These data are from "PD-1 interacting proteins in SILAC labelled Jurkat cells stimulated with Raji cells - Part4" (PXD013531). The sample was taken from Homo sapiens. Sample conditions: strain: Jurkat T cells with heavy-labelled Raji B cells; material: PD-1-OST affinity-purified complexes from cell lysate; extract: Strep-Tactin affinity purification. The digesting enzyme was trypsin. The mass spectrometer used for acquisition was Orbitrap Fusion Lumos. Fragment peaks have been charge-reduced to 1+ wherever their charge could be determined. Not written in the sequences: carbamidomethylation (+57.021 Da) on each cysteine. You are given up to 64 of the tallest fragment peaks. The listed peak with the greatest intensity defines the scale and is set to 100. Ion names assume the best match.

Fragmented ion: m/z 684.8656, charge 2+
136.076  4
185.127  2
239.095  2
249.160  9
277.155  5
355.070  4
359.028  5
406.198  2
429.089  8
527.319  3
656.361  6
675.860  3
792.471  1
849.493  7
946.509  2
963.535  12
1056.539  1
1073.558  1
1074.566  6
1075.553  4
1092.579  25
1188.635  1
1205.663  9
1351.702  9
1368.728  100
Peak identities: 185.127: y1, 527.319: y4, 656.361: y5, 792.471: y6, 849.493: y7, 963.535: y8, 1092.579: y9, 1205.663: y10, 277.155: b2, 406.198: b3, 1056.539: b9, 946.509: y8-NH3, 1074.566: y9-H2O, 1075.553: y9-NH3, 1188.635: y10-NH3, 249.160: a2, 675.860: precursor-H2O²⁺, 1368.728: precursor, 136.076: imm(Y)
Top candidate: YLENGK[+8.0142]ETLQR[+10.0083] (prob. 0.99)
PTMs: a heavy SILAC label on K6 and a heavy SILAC label on R11
Formula: C46[13C]12H95N11[15N]6O20
Precursor error: +0.2 ppm
Share of listed intensity explained: 88%
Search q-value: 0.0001
Neutral mass: 1367.717 Da
Order taken from the database: T8-L9